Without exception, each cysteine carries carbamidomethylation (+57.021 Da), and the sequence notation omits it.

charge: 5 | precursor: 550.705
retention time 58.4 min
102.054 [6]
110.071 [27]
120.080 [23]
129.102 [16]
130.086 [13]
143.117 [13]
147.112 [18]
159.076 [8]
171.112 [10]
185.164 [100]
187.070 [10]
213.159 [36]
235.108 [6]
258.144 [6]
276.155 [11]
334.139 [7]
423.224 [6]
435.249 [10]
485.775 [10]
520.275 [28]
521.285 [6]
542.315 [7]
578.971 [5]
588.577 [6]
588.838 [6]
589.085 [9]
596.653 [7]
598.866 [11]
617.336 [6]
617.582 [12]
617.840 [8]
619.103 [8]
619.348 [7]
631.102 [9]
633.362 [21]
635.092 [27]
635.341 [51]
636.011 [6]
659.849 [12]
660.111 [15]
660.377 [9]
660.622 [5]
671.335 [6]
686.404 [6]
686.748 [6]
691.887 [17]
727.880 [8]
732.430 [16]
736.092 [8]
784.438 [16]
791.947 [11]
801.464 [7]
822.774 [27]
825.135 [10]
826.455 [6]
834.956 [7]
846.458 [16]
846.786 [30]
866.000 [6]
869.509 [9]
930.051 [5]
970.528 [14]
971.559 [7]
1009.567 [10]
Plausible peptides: {"LVADFM(ox)AKKFSLDALITHVLPFEK": "99%"}
Molecular formula: C130H205N29O34S | Calculated mass: 2748.4924 Da | Matched intensity: 64% | Cleavages seen: 16 of 23 | Observed mass: 2748.489 Da | Order taken from the database: L1-V2, F5-M6, A7-F10, S11-L12, D13-A14
Fragment matches:
- immonium E, 102.054
- immonium H, 110.071
- immonium F, 120.080
- y1-H2O, 129.102
- y1-NH3, 130.086
- internal VA-CO, 143.117
- y1, 147.112
- internal AD-CO, 159.076
- internal VA, 171.112
- a2, 185.164
- internal AD, 187.070
- b2, 213.159
- internal FS, 235.108
- y2-H2O, 258.144
- y2, 276.155
- internal ADF, 334.139
- y3, 423.224
- y7^2, 435.249
- y8^2, 485.775
- y4, 520.275
- y9^2, 542.315
- y10^2, 598.866
- y5, 633.362
- y18^3, 686.404
- y12^2, 691.887
- y6, 732.430
- y20^3, 784.438
- y14^2, 791.947
- y21^3, 822.774
- y22^3, 846.458
- y22^3 isotope, 846.786
- y8, 970.528

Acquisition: Organism(s): Homo sapiens. Digestion: trypsin. The spectra were recorded with HCD fragmentation.